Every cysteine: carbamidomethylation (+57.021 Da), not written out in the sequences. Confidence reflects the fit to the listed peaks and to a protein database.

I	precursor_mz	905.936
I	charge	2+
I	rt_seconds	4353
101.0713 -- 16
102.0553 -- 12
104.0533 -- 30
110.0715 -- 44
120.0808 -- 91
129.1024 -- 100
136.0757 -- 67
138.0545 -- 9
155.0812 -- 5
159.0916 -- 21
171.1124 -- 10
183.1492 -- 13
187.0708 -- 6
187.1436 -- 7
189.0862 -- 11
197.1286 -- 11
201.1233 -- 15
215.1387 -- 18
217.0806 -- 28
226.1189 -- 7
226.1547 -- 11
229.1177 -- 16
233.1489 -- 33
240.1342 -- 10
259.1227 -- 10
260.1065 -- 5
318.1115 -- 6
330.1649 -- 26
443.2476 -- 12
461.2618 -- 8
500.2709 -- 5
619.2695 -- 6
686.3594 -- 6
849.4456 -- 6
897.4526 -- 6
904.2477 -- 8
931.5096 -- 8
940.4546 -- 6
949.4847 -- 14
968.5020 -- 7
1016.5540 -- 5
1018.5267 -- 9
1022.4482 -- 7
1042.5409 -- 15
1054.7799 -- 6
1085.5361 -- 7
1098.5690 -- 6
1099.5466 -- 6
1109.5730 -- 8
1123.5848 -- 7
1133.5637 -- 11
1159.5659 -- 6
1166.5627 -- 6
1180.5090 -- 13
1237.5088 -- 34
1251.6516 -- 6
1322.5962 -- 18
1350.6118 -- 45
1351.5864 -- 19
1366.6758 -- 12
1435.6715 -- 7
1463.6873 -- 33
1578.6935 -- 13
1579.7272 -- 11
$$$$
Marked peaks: [(233.1489, "y2 +TL"), (461.2618, "y4 +ID"), (1016.5540, "y10"), (187.0708, "b2 +DA"), (318.1115, "b3 +M"), (1022.4482, "b9"), (1180.5090, "b11 +AS"), (1237.5088, "b12 +G"), (619.2695, "b12++"), (1350.6118, "b13 +I"), (1463.6873, "b14 +I"), (1578.6935, "b15 +D"), (215.1387, "y2-H2O"), (330.1649, "y3-H2O"), (443.2476, "y4-H2O"), (500.2709, "y10-NH3++"), (101.0713, "immonium Q"), (104.0533, "immonium M"), (120.0808, "immonium F")]
Best candidate: DAMQDSFARASGIIDTL 99%
Mods: none
Explained intensity: 39%
Backbone bonds with an ion: 9 of 16
Organism: Mus musculus
Residues the ladder does not order: D1-A2, Q4-F7, A8-R9, A10-S11, T16-L17

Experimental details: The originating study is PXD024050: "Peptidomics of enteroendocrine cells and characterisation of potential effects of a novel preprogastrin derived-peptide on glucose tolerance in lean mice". The sample was taken from Mus musculus. Keep in mind that nobody digested this sample with a protease before measuring it. Instrument | Q Exactive.